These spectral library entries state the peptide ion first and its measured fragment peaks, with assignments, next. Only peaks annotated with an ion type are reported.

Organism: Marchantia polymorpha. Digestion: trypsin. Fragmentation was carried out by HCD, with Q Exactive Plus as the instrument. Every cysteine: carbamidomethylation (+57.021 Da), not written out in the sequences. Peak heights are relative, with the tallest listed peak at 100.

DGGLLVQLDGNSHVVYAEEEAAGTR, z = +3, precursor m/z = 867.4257
136.075 | 5.3 = imm. Y
173.055 | 10.6 = b(2)
175.118 | 8.4 = y(1)
185.164 | 7.2 = int(LV-CO)
213.159 | 5.5 = int(LV)
228.133 | 17.8 = int(VQ)
230.076 | 87.5 = b(3)
284.195 | 4.1 = int(GLL)
315.165 | 48.9 = a(4)
325.149 | 7.3 = b(4)-H2O
333.187 | 11.0 = y(3)
341.218 | 14.4 = int(LVQ)
343.160 | 100.0 = b(4)
404.223 | 6.8 = y(4)
428.250 | 17.5 = a(5)
438.234 | 9.6 = b(5)-H2O
456.244 | 47.2 = b(5)
475.260 | 10.6 = y(5)
527.317 | 9.8 = a(6)
555.312 | 14.5 = b(6)
604.305 | 9.8 = y(6)
716.342 | 6.3 = y(13)^2
733.346 | 13.5 = y(7)
845.392 | 24.7 = y(16)^2
862.387 | 14.5 = y(8)
902.906 | 26.4 = y(17)^2
933.427 | 28.8 = y(9)
959.447 | 40.3 = y(18)^2
1014.474 | 26.4 = y(19)-H2O^2
1014.966 | 73.3 = y(19)-NH3^2
1023.478 | 41.0 = y(19)^2
1064.012 | 5.2 = y(20)-H2O^2
1064.508 | 11.5 = y(20)-H2O^2+i
1073.011 | 84.4 = y(20)^2
1096.487 | 45.5 = y(10)
1120.537 | 4.1 = y(21)-H2O^2
1121.045 | 10.0 = y(21)-NH3^2
1129.552 | 36.5 = y(21)^2
1195.555 | 46.6 = y(11)
1294.625 | 18.7 = y(12)
1431.689 | 8.7 = y(13)
1518.720 | 5.0 = y(14)
Chance of being right: 0.99

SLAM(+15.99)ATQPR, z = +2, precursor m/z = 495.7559
173.128 | 100.0 = a(2)
175.119 | 12.8 = y(1)
201.123 | 47.0 = b(2)
219.080 | 16.8 = int(AM(+15.99))
254.150 | 2.3 = b(3)-H2O
255.145 | 5.8 = y(2)-NH3
272.171 | 23.1 = y(2)
290.117 | 3.2 = int(AM(+15.99)A)
328.178 | 8.2 = y(6)-CH4SO^2
332.161 | 4.2 = int(LAM(+15.99))
351.173 | 2.3 = y(6)-H2O^2
360.180 | 6.4 = y(6)^2
363.698 | 21.7 = y(7)-CH4SO^2
386.691 | 3.8 = y(7)-H2O^2
395.697 | 10.4 = y(7)^2
400.230 | 7.8 = y(3)
419.195 | 4.4 = b(4)
463.755 | 7.9 = prec-CH4SO^2
501.277 | 21.6 = y(4)
554.305 | 2.9 = y(5)-H2O
572.315 | 58.0 = y(5)
655.353 | 15.6 = y(6)-CH4SO
726.389 | 33.7 = y(7)-CH4SO
790.387 | 32.6 = y(7)
Chance of being right: 0.99

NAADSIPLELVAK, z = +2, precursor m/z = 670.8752
129.102 | 2.9 = y(1)-H2O
143.081 | 2.0 = int(AA)
147.113 | 4.1 = y(1)
158.092 | 57.8 = a(2)
169.061 | 4.6 = b(2)-NH3
183.149 | 3.0 = int(IP-CO)
186.087 | 66.6 = b(2)
187.071 | 2.5 = int(AD)
211.144 | 6.3 = int(IP)
218.150 | 7.3 = y(2)
229.130 | 4.2 = a(3)
239.114 | 4.1 = b(3)-H2O
240.097 | 12.7 = b(3)-NH3
256.092 | 3.1 = int(ADS-H2O)
257.124 | 22.5 = b(3)
258.107 | 4.9 = int(AAD)
274.103 | 4.7 = int(ADS)
317.218 | 7.8 = y(3)
340.186 | 16.7 = int(PLE)
355.124 | 6.0 = b(4)-NH3
372.151 | 9.9 = b(4)
385.244 | 3.7 = y(7)^2
430.301 | 9.4 = y(4)
441.171 | 11.3 = b(5)-H2O
442.156 | 4.1 = b(5)-NH3
453.270 | 22.4 = int(IPLE)
459.182 | 7.4 = b(5)
544.274 | 2.1 = a(6)
552.339 | 13.7 = int(PLELV)
554.257 | 3.9 = b(6)-H2O
559.344 | 5.4 = y(5)
572.266 | 2.1 = b(6)
623.376 | 7.4 = int(PLELVA)
769.480 | 100.0 = y(7)
882.562 | 9.0 = y(8)
969.594 | 16.0 = y(9)
1084.623 | 25.4 = y(10)
1155.660 | 27.3 = y(11)
Chance of being right: 0.99